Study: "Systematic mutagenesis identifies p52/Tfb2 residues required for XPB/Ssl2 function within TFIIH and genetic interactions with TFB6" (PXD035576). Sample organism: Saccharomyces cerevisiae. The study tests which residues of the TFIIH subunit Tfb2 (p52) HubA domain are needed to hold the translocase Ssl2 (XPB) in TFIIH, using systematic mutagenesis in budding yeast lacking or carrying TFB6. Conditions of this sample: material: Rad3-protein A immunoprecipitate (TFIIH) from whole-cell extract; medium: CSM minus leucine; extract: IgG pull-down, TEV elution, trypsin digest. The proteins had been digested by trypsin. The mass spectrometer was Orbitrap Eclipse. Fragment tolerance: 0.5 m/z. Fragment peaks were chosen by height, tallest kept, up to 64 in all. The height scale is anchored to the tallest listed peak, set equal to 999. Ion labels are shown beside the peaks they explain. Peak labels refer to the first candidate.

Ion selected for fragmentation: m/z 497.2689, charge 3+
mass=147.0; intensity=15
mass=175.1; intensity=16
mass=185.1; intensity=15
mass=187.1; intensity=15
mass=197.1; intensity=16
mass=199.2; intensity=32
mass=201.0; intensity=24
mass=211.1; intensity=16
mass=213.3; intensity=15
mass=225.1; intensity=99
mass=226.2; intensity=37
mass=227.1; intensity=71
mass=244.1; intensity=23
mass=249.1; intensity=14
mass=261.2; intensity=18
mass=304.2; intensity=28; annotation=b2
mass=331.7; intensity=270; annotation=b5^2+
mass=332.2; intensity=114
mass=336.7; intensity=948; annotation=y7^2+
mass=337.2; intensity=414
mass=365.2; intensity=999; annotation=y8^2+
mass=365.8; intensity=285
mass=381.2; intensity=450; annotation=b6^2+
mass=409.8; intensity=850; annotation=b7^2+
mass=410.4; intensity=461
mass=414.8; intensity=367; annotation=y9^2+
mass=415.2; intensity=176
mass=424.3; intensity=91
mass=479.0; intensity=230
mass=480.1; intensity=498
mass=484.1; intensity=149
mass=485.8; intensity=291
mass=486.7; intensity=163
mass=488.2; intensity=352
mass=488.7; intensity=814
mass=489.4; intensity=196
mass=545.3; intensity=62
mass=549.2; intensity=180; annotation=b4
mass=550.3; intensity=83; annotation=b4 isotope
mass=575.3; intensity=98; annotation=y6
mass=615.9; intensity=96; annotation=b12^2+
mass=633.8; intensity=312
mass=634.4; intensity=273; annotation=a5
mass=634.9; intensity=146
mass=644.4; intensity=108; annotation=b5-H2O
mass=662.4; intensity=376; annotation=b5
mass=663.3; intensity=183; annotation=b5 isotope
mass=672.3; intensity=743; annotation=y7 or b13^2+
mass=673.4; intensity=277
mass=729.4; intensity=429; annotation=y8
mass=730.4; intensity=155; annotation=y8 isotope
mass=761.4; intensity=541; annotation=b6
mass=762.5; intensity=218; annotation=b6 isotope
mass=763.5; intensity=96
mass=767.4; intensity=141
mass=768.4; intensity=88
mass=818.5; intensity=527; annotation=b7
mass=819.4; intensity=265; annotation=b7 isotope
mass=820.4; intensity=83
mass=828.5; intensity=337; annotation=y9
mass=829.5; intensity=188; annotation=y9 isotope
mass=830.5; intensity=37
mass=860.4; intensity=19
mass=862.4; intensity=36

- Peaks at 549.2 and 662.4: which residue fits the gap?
  They sit 113.2 apart, and that matches leucine or isoleucine (L/I) (residue mass 113.1).

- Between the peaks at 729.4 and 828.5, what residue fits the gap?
  Gap 99.1: valine (V), residue mass 99.1.

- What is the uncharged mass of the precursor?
  1488.785 Da. Working: subtract the proton mass 1.00728 from the m/z, then multiply by 3.

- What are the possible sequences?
  RFNMIVGPGGSNIK
Certainty: almost certain, 99%

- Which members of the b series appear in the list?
  b2, b4, b5, b6, b7 and b12.

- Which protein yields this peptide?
  Protein SCP160 (SCP160, P06105), residues 1164 to 1177.